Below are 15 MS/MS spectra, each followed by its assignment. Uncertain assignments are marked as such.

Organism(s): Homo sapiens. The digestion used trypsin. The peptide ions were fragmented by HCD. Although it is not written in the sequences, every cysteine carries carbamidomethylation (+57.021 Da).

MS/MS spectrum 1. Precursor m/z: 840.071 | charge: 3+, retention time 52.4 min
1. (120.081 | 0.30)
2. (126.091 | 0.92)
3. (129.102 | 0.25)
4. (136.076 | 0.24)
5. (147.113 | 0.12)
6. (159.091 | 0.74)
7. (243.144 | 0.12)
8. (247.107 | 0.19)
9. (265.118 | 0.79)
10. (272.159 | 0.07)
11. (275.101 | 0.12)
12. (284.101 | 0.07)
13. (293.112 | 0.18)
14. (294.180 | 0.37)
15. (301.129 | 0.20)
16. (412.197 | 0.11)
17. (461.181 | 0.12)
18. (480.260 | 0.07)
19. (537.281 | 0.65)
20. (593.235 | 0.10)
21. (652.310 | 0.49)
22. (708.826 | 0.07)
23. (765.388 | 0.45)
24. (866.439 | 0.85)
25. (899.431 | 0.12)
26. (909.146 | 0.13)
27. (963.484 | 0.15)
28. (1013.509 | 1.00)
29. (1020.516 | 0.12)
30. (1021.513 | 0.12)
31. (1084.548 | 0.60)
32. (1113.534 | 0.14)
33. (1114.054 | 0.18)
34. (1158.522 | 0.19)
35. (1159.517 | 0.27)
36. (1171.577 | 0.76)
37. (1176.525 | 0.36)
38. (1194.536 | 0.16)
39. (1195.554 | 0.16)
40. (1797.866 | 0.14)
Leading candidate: EYWNKPEETK[Acetyl]SAFTLDGWFK [firm, 99%]
Explained intensity: 82%
Neutral mass: 2517.191 Da
Peak labels: 147.11 -> y1 +K; 294.18 -> y2 +F; 480.26 -> y3 +W; 537.28 -> y4 +G; 652.31 -> y5 +D; 765.39 -> y6 +L; 866.44 -> y7 +T; 1013.51 -> y8 +F; 1084.55 -> y9 +A; 1171.58 -> y10 +S; 1797.87 -> y15; 899.43 -> y15 2+; 963.48 -> y16 2+ +K; 293.11 -> b2 +EY; 593.24 -> b4 +WN; 129.10 -> y1-H2O; 275.10 -> b2-H2O; 461.18 -> b3-H2O; 708.83 -> b11-H2O 2+; 265.12 -> a2; 243.14 -> internal NK; 272.16 -> internal TK[Acetyl]; 301.13 -> internal WN; 120.08 -> imm F; 126.09 -> imm K(ac)-NH3; 136.08 -> imm Y; 159.09 -> imm W

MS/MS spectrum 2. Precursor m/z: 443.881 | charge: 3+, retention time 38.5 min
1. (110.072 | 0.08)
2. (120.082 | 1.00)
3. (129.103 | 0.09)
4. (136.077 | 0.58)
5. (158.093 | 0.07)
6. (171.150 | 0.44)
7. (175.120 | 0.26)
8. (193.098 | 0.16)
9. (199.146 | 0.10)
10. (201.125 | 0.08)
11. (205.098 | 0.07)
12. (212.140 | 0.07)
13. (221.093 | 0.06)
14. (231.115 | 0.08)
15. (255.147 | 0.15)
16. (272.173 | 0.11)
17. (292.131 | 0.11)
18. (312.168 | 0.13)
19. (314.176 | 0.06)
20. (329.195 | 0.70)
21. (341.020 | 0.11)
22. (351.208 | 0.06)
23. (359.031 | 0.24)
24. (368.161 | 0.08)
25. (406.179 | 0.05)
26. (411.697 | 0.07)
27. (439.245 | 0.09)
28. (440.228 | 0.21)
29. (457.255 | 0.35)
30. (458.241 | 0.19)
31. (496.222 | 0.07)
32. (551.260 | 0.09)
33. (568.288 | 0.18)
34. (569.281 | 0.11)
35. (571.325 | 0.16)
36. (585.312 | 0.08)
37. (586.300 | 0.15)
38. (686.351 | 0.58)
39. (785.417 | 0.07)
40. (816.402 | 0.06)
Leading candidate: FGYQ[Deamidated]FTQQGPR [tentative, 45%] or FGYQFTQ[Deamidated]QGPR [tentative, 45%]
The peaks do not settle the modification site.
Neutral mass: 1328.621 Da
Peak labels under the best match: 175.12 -> y1 +R; 272.17 -> y2 +P; 329.20 -> y3 +G; 457.26 -> y4 +Q; 585.31 -> y5 +Q; 205.10 -> b2 +FG; 368.16 -> b3 +Y; 158.09 -> y1-NH3; 255.15 -> y2-NH3; 312.17 -> y3-NH3; 439.25 -> y4-H2O; 440.23 -> y4-NH3; 568.29 -> y5-NH3; 816.40 -> y7-NH3; 193.10 -> internal GY-CO; 221.09 -> internal GY; 120.08 -> imm F; 136.08 -> imm Y

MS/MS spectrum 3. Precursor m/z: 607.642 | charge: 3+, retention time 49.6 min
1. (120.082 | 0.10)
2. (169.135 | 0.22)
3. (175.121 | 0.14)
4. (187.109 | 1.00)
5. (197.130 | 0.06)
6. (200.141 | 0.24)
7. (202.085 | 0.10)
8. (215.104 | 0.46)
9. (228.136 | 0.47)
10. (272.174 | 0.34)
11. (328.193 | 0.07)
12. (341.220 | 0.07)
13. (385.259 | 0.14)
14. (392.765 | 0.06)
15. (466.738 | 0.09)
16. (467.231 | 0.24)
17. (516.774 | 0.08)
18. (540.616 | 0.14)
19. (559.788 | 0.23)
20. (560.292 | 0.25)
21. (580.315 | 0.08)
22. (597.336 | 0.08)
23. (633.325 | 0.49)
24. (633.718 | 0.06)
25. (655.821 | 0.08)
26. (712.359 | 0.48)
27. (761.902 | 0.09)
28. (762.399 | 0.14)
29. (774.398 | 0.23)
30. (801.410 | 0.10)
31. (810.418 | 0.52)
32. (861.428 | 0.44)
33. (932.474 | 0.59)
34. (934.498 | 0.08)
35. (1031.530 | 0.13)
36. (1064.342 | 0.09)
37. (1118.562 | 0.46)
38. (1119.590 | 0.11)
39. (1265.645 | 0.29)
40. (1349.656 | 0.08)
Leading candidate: DVLN[Deamidated]IFSVASGHLYER [fair, 75%] or DVLNIFSVASGHLYER selected as M+1 [speculative, 15%]
Deamidation and a 13C precursor both add about 1 Da.
Neutral mass: 1819.904 Da
Peak labels under the best match: 175.12 -> y1 +R; 467.23 -> y3 +YE; 580.32 -> y4 +L; 774.40 -> y6 +GH; 861.43 -> y7 +S; 932.47 -> y8 +A; 466.74 -> y8 2+; 1031.53 -> y9 +V; 1118.56 -> y10 +S; 559.79 -> y10 2+; 1265.65 -> y11 +F; 633.33 -> y11 2+; 215.10 -> b2 +DV; 328.19 -> b3 +L; 187.11 -> a2; 120.08 -> imm F; 560.29 -> y10 2+ M+1

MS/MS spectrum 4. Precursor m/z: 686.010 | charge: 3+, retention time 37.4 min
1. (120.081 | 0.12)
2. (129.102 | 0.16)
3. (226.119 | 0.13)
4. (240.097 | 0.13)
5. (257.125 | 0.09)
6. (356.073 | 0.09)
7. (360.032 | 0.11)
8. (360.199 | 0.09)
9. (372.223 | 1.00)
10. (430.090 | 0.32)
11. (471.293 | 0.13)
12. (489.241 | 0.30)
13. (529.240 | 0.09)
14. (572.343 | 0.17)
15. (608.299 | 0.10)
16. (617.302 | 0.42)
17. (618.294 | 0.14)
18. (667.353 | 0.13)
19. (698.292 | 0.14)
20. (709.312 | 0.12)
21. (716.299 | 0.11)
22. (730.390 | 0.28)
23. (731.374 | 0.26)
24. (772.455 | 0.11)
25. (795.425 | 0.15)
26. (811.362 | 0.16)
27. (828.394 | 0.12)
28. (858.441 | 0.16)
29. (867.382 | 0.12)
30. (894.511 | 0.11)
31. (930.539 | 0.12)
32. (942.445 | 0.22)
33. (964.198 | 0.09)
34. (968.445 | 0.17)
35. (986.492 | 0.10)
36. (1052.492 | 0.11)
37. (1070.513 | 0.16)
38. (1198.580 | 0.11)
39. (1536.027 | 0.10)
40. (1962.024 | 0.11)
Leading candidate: EGN[Deamidated]ERELLQQQLQEANR [fair, 80%] or EGNERELLQ[Deamidated]QQLQEANR [speculative, 20%]
The peaks do not settle the modification site.
Neutral mass: 2055.008 Da
Peak labels under the best match: 360.20 -> y3 +ANR; 489.24 -> y4 +E; 617.30 -> y5 +Q; 730.39 -> y6 +L; 858.44 -> y7 +Q; 986.49 -> y8 +Q; 716.30 -> b6; 942.45 -> b8 +LL; 1070.51 -> b9 +Q; 1198.58 -> b10 +Q; 811.36 -> b7-H2O; 1052.49 -> b9-H2O

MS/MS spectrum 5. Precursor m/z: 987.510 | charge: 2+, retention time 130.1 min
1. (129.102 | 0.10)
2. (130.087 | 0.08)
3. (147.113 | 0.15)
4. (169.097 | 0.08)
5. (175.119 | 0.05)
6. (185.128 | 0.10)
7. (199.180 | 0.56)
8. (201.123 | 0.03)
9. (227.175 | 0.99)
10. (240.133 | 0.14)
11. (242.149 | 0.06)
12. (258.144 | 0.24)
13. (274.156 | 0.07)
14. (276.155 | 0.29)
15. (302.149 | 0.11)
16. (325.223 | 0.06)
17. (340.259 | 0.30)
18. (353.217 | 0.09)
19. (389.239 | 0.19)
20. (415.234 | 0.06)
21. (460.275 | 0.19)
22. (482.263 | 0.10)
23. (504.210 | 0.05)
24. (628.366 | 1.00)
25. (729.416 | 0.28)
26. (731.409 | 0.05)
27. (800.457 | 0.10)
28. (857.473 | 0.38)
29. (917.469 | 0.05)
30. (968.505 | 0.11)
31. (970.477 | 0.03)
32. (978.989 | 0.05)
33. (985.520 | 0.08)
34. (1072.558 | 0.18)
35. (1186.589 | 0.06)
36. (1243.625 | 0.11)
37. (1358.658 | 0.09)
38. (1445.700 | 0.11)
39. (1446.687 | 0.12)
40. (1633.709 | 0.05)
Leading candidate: [Acetyl]-LLLFSDGNSQGATPAAIEK [firm, 99%]
Explained intensity: 85%
Neutral mass: 1973.005 Da
Peak labels: 147.11 -> y1 +K; 276.16 -> y2 +E; 389.24 -> y3 +I; 460.28 -> y4 +A; 628.37 -> y6 +PA; 729.42 -> y7 +T; 800.46 -> y8 +A; 857.47 -> y9 +G; 985.52 -> y10 +Q; 1072.56 -> y11 +S; 1186.59 -> y12 +N; 1243.63 -> y13 +G; 1358.66 -> y14 +D; 1445.70 -> y15 +S; 731.41 -> b6; 129.10 -> y1-H2O; 130.09 -> y1-NH3; 258.14 -> y2-H2O; 968.51 -> y10-NH3; 978.99 -> precursor-NH3 2+; 169.10 -> internal PA; 185.13 -> internal AI; 199.18 -> internal LL-CO; 227.18 -> internal LL; 240.13 -> internal PAA; 353.22 -> internal PAAI; 482.26 -> internal PAAIE

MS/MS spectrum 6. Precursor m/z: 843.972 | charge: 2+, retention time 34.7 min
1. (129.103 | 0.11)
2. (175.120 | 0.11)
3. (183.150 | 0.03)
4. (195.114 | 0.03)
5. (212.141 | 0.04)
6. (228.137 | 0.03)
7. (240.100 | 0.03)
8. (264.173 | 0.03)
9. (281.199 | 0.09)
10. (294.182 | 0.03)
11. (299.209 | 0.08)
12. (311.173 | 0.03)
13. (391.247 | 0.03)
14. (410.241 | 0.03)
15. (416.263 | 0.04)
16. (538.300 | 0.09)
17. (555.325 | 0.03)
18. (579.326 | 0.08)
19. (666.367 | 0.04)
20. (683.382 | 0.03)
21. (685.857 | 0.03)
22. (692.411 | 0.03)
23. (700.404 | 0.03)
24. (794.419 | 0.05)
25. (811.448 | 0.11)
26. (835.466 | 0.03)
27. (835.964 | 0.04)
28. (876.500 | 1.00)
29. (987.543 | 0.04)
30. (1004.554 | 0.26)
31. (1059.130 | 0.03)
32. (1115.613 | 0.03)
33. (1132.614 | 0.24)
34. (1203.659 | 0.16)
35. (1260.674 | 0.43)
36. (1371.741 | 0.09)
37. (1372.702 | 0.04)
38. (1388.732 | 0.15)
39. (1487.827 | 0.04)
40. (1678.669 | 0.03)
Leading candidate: KAVQGAQQPSLYQIR [firm, 99%]
Explained intensity: 78%
Neutral mass: 1685.929 Da
Peak labels: 175.12 -> y1 +R; 416.26 -> y3 +QI; 579.33 -> y4 +Y; 692.41 -> y5 +L; 876.50 -> y7 +PS; 1004.55 -> y8 +Q; 1132.61 -> y9 +Q; 1203.66 -> y10 +A; 1260.67 -> y11 +G; 1388.73 -> y12 +Q; 299.21 -> b3 +KAV; 555.33 -> b6 +QGA; 683.38 -> b7 +Q; 811.45 -> b8 +Q; 281.20 -> b3-H2O; 410.24 -> b4-NH3; 538.30 -> b6-NH3; 794.42 -> b8-NH3; 228.14 -> internal VQ

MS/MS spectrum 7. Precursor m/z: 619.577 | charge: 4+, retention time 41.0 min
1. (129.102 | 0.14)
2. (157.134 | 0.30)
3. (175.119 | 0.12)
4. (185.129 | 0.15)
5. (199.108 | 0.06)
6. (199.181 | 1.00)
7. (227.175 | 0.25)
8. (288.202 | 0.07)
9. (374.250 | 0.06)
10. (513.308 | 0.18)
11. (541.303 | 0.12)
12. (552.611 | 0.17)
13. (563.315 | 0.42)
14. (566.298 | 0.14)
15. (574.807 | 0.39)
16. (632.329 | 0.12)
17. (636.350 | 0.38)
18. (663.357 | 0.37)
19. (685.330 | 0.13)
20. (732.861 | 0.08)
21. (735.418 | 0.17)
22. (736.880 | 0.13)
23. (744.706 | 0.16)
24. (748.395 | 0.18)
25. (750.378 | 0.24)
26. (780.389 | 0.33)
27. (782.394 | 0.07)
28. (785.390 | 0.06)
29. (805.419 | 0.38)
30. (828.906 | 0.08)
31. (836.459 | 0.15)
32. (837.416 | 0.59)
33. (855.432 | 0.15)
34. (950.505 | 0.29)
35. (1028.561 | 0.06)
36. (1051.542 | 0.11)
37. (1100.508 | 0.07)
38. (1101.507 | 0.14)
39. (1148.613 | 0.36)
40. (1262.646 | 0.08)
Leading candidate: LIGDAAKNQVAMNPTNTVFDAKR selected as M+1 [good, 90%]
Explained intensity: 52%
Neutral mass: 2474.279 Da (M+1 peak)
Peak labels: 175.12 -> y1 +R; 374.25 -> y3 +AK; 636.35 -> y5 +FD; 735.42 -> y6 +V; 836.46 -> y7 +T; 950.51 -> y8 +N; 1051.54 -> y9 +T; 1148.61 -> y10 +P; 574.81 -> y10 2+; 1262.65 -> y11 +N; 732.86 -> y13 2+ +AM; 782.39 -> y14 2+ +V; 227.18 -> b2 +LI; 541.30 -> b6; 566.30 -> y10-NH3 2+; 837.42 -> y15-H2O 2+; 199.18 -> a2; 199.11 -> internal PT

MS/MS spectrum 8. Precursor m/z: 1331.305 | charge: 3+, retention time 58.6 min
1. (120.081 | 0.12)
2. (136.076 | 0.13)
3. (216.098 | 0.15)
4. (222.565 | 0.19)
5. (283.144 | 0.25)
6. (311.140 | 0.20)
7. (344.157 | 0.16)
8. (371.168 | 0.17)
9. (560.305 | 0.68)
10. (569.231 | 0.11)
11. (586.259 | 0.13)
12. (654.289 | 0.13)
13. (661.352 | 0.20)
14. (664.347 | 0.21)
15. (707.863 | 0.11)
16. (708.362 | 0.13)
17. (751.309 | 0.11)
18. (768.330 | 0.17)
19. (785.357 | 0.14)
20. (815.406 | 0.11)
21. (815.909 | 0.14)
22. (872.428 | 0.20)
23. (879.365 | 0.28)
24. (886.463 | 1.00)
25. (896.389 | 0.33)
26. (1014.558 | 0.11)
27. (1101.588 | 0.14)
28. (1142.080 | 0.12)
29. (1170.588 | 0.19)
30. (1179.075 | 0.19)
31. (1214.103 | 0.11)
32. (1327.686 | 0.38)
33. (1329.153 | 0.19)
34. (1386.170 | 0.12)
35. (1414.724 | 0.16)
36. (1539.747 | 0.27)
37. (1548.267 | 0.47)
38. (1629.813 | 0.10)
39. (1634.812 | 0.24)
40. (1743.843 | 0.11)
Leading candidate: FYSQQNQPNLDTQSGPESLLNSQSPESKPQTPSQTK selected as M+1 [good, 90%]
Explained intensity: 86%
Neutral mass: 3990.893 Da (M+1 peak)
Peak labels: 560.31 -> y5; 661.35 -> y6 +T; 886.46 -> y8 +PQ; 1014.56 -> y9 +K; 1101.59 -> y10 +S; 1327.69 -> y12 +PE; 664.35 -> y12 2+; 1414.72 -> y13 +S; 707.86 -> y13 2+; 1629.81 -> y15 +SQ; 815.41 -> y15 2+; 1743.84 -> y16 +N; 872.43 -> y16 2+; 1142.08 -> y21 2+; 1170.59 -> y22 2+ +G; 1214.10 -> y23 2+ +S; 1386.17 -> y26 2+ +DTQ; 1548.27 -> y29 2+ +PNL; 311.14 -> b2 +FY; 654.29 -> b5 +SQQ; 768.33 -> b6 +N; 896.39 -> b7 +Q; 1539.75 -> y29-NH3 2+; 751.31 -> b6-NH3; 879.37 -> b7-NH3; 283.14 -> a2; 216.10 -> internal SQ; 344.16 -> internal SQQ; 371.17 -> internal QQN; 120.08 -> imm F; 136.08 -> imm Y; 708.36 -> y13 2+ M+1; 815.91 -> y15 2+ M+1

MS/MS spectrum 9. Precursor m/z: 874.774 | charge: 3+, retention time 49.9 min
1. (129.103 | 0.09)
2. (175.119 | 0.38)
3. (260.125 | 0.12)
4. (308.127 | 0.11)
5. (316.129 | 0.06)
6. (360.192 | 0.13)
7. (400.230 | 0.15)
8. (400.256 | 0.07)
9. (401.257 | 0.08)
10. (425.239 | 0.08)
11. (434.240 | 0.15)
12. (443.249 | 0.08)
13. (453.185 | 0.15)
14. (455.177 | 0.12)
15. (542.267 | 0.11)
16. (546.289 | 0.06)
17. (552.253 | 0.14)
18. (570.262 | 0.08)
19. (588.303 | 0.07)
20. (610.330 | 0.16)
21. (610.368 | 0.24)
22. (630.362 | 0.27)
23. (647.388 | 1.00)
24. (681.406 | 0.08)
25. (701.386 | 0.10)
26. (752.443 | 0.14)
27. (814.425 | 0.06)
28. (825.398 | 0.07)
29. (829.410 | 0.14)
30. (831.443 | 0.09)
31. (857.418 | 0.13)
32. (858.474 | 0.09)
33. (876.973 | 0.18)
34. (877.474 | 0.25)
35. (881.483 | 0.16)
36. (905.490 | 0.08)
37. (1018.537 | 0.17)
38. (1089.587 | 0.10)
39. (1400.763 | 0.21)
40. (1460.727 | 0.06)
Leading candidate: AGGGGGGGVQN[Deamidated]GPPASPTLAHEAAPLPAGR [fair, 80%] or AGGGGGGGVQ[Deamidated]NGPPASPTLAHEAAPLPAGR [speculative, 5%]
The peaks do not settle the modification site.
Neutral mass: 2621.300 Da
Peak labels under the best match: 175.12 -> y1 +R; 400.23 -> y4 +PAG; 610.37 -> y6 +PL; 681.41 -> y7 +A; 752.44 -> y8 +A; 881.48 -> y9 +E; 1018.54 -> y10 +H; 1089.59 -> y11 +A; 1400.76 -> y14 +PTL; 876.97 -> y18 2+; 905.49 -> y19 2+ +G; 570.26 -> b9; 453.19 -> b8-H2O; 552.25 -> b9-H2O; 542.27 -> a9; 877.47 -> y18 2+ M+1

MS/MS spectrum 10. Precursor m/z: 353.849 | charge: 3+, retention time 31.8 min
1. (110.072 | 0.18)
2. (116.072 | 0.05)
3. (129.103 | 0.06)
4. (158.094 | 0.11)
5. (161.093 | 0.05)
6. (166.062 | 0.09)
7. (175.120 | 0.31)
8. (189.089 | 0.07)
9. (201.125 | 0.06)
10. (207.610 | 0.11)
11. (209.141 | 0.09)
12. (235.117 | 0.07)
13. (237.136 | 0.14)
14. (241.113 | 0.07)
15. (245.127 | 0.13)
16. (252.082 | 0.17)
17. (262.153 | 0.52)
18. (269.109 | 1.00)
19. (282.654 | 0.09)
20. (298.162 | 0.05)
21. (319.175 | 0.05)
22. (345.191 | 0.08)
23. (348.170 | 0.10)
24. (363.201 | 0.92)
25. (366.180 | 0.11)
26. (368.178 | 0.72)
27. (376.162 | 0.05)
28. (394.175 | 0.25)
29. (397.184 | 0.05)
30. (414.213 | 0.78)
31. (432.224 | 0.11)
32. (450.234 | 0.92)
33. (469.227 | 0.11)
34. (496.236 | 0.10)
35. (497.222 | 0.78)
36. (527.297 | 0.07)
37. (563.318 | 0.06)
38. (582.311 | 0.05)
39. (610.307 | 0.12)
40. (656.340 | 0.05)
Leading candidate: MHVQ[Deamidated]LSTSR [firm, 99%]
Explained intensity: 77%
Neutral mass: 1058.525 Da
Peak labels: 175.12 -> y1 +R; 262.15 -> y2 +S; 363.20 -> y3 +T; 450.23 -> y4 +S; 563.32 -> y5 +L; 269.11 -> b2 +MH; 368.18 -> b3 +V; 497.22 -> b4 +Q[Deamidated]; 610.31 -> b5 +L; 158.09 -> y1-NH3; 245.13 -> y2-NH3; 345.19 -> y3-H2O; 432.22 -> y4-H2O; 241.11 -> a2; 469.23 -> a4; 582.31 -> a5; 348.17 -> precursor-NH3 3+; 161.09 -> internal ST-CO; 189.09 -> internal ST; 201.13 -> internal LS; 209.14 -> internal HV-CO; 237.14 -> internal HV; 366.18 -> internal HVQ[Deamidated]; 110.07 -> imm H

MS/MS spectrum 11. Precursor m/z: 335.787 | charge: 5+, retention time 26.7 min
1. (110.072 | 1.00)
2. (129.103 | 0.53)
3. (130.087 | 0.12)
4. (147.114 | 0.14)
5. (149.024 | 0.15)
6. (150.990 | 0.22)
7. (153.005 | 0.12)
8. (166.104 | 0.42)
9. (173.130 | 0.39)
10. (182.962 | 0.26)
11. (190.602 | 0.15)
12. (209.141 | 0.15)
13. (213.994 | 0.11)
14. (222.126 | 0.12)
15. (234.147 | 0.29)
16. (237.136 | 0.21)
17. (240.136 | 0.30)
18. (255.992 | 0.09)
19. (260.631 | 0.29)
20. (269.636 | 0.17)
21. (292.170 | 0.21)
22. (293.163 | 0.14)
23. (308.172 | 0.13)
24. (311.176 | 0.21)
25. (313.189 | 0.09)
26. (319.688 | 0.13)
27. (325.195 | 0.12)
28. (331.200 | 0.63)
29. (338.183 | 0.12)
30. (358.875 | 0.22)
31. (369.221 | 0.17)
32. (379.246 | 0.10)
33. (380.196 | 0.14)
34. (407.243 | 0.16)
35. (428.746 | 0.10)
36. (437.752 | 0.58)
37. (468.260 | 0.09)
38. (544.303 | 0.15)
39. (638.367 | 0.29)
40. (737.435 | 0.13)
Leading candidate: EKANGTTVHVGIHPSK [firm, 99%]
Explained intensity: 72%
Neutral mass: 1673.899 Da
Peak labels: 147.11 -> y1 +K; 234.15 -> y2 +S; 331.20 -> y3 +P; 166.10 -> y3 2+; 468.26 -> y4 +H; 638.37 -> y6 +GI; 319.69 -> y6 2+; 737.44 -> y7 +V; 369.22 -> y7 2+; 437.75 -> y8 2+ +H; 292.17 -> y8 3+; 325.20 -> y9 3+ +V; 358.88 -> y10 3+ +T; 129.10 -> y1-H2O; 130.09 -> y1-NH3; 313.19 -> y3-H2O; 428.75 -> y8-H2O 2+; 240.14 -> b2-H2O; 311.18 -> b3-H2O; 209.14 -> internal VH-CO; 237.14 -> internal VH; 308.17 -> internal GIH; 338.18 -> internal TVH; 407.24 -> internal HVGI; 110.07 -> imm H

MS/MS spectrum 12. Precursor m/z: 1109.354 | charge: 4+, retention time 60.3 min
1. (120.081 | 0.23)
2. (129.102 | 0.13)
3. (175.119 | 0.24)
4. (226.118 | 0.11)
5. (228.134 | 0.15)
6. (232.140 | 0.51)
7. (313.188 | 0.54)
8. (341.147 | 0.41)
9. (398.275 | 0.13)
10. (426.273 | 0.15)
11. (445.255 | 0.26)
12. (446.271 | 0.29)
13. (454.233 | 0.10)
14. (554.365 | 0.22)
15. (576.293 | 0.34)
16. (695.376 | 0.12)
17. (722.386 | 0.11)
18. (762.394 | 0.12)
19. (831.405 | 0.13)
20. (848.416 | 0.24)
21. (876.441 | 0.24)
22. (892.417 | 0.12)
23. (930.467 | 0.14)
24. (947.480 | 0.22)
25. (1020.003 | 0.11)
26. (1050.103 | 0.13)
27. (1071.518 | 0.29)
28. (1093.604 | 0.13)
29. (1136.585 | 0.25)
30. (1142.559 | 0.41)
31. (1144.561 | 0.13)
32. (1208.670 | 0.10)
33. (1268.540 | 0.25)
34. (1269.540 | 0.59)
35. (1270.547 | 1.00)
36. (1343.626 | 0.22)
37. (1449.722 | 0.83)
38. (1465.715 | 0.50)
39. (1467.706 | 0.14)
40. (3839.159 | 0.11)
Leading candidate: ILHSQVAGRLIIRAEELAQM[Oxidation]WKVVNLPTDLFNSVMNVGR [tentative, 60%] or something else [tentative, 40%]
Neutral mass: 4433.387 Da
Peak labels: 175.12 -> y1 +R; 232.14 -> y2 +G; 445.26 -> y4 +NV; 576.29 -> y5 +M; 762.39 -> y7 +SV; 876.44 -> y8 +N; 1136.59 -> y10 +LF; 1449.72 -> y13 +PTD; 1050.10 -> b19 2+; 228.13 -> internal VAG; 313.19 -> internal LAQ; 426.27 -> internal VVNL; 120.08 -> imm F

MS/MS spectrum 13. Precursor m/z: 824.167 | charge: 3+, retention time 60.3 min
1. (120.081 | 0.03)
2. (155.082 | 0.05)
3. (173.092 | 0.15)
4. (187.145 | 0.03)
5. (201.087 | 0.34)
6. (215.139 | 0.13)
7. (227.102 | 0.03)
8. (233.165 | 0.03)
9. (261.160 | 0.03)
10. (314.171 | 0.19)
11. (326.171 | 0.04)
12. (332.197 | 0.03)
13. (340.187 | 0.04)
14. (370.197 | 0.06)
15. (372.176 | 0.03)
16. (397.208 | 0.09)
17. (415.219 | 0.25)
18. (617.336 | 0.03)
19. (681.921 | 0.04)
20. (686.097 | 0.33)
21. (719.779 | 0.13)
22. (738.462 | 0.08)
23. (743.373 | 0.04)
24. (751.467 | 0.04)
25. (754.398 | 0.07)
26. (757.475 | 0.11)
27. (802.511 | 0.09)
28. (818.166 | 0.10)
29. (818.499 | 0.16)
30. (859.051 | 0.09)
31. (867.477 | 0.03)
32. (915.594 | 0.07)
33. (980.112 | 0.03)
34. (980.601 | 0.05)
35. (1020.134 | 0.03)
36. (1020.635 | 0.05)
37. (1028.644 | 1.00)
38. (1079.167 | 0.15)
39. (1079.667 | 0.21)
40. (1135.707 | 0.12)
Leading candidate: AELTPELLKILHSQVAGRLIIR [good, 90%]
Explained intensity: 83%
Neutral mass: 2469.479 Da
Peak labels: 681.92 -> y12 2+; 738.46 -> y13 2+ +I; 802.51 -> y14 2+ +K; 859.05 -> y15 2+ +L; 915.59 -> y16 2+ +L; 980.11 -> y17 2+ +E; 1028.64 -> y18 2+ +P; 1079.17 -> y19 2+ +T; 719.78 -> y19 3+; 1135.71 -> y20 2+ +L; 757.48 -> y20 3+; 201.09 -> b2 +AE; 314.17 -> b3 +L; 415.22 -> b4 +T; 754.40 -> b7 +PEL; 867.48 -> b8 +L; 1020.13 -> y18-NH3 2+; 397.21 -> b4-H2O; 173.09 -> a2; 818.17 -> precursor-H2O 3+; 818.50 -> precursor-NH3 3+; 187.15 -> internal LT-CO; 215.14 -> internal LT; 227.10 -> internal PE; 340.19 -> internal PEL; 1020.64 -> y18-NH3 2+ M+1; 1079.67 -> y19 2+ M+1

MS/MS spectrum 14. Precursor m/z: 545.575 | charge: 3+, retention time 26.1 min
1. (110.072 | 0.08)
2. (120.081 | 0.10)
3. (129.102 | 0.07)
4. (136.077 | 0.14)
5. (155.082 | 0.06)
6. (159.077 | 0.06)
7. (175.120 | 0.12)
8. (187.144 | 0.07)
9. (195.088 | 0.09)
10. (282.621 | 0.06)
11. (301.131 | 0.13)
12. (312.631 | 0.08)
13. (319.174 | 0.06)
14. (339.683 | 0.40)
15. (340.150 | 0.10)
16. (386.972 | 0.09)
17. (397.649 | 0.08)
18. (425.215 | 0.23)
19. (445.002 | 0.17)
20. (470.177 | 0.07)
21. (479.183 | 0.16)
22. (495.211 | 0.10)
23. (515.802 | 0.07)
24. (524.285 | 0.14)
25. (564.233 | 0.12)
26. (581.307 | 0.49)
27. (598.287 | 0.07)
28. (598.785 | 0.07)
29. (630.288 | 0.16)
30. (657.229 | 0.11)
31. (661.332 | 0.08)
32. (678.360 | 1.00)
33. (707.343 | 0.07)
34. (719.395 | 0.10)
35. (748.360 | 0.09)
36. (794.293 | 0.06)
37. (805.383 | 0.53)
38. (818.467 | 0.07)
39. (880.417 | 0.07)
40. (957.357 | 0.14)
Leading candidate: [Acetyl]-YHGHSMSDPGVSYR [firm, 99%]
Explained intensity: 56%
Neutral mass: 1633.703 Da
Peak labels: 175.12 -> y1 +R; 425.22 -> y3 +SY; 524.29 -> y4 +V; 581.31 -> y5 +G; 678.36 -> y6 +P; 339.68 -> y6 2+; 880.42 -> y8 +SD; 312.63 -> b5 2+; 957.36 -> b8 +MSD; 479.18 -> b8 2+; 661.33 -> y6-NH3; 470.18 -> b8-H2O 2+; 155.08 -> internal PG; 195.09 -> internal HG; 110.07 -> imm H; 136.08 -> imm Y

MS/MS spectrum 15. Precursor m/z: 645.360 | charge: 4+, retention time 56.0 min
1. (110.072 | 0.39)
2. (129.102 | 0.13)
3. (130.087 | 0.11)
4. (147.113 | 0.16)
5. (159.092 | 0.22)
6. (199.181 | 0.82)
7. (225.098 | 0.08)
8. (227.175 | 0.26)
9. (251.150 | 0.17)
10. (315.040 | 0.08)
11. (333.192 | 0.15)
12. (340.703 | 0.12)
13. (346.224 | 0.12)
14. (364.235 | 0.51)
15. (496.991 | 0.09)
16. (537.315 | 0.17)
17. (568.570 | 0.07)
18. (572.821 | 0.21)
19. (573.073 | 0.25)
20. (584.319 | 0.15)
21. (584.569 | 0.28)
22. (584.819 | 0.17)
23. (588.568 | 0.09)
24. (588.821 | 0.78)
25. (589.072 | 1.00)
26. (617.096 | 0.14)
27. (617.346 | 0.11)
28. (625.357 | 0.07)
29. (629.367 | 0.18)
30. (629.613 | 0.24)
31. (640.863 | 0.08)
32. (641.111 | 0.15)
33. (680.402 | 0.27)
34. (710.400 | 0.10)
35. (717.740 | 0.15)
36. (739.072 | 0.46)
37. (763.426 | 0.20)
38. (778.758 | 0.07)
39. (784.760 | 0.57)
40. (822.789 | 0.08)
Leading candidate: ILHSQVAGRLIIRAEELAQM[Oxidation]WK [tentative, 60%] or something else [tentative, 40%]
Neutral mass: 2577.411 Da
Peak labels: 147.11 -> y1 +K; 333.19 -> y2 +W; 739.07 -> y19 3+; 784.76 -> y20 3+ +H; 588.82 -> y20 4+; 617.10 -> y21 4+ +L; 227.18 -> b2 +IL; 364.24 -> b3 +H; 129.10 -> y1-H2O; 130.09 -> y1-NH3; 346.22 -> b3-H2O; 199.18 -> a2; 629.37 -> precursor-CH4SO 4+; 640.86 -> precursor-H2O 4+; 641.11 -> precursor-NH3 4+; 225.10 -> internal HS; 251.15 -> internal LH; 110.07 -> imm H; 159.09 -> imm W; 589.07 -> y20 4+ M+1; 617.35 -> y21 4+ M+1; 629.61 -> precursor-CH4SO 4+ M+1